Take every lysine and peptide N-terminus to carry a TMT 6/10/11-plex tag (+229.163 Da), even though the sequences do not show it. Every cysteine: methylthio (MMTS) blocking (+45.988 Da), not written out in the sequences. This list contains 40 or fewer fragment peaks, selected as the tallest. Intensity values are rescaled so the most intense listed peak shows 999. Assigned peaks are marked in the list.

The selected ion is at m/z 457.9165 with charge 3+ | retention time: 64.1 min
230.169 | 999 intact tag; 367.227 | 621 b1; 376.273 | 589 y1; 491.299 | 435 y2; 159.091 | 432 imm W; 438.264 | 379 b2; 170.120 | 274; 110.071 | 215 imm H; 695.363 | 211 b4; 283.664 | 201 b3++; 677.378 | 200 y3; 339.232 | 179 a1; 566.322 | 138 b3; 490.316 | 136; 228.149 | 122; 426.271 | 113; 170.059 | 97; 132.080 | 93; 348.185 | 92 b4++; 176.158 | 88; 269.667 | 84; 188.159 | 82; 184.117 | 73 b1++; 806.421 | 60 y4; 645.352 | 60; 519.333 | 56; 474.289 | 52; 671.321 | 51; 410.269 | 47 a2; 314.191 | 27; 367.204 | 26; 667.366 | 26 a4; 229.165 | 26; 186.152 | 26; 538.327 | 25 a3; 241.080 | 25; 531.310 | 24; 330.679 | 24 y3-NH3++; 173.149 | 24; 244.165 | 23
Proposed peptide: HAQEWDK (99%)
Mods: only the fixed ones
Elemental formula: C56[13C]8H96N14[15N]2O17
Monoisotopic mass: 1370.7348 Da
Precursor error: -5.2 ppm
Share of listed intensity explained: 77%
Source protein: Amine oxidase [flavin-containing] A (Maoa, P21396)
Location: 148-154
Taxon: Rattus norvegicus
Measured neutral mass: 1370.728 Da
Order not fixed by the main ion series: none

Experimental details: The study covers Mus musculus and Rattus norvegicus. Protein digestion was performed with trypsin. The instrument was Q Exactive HF.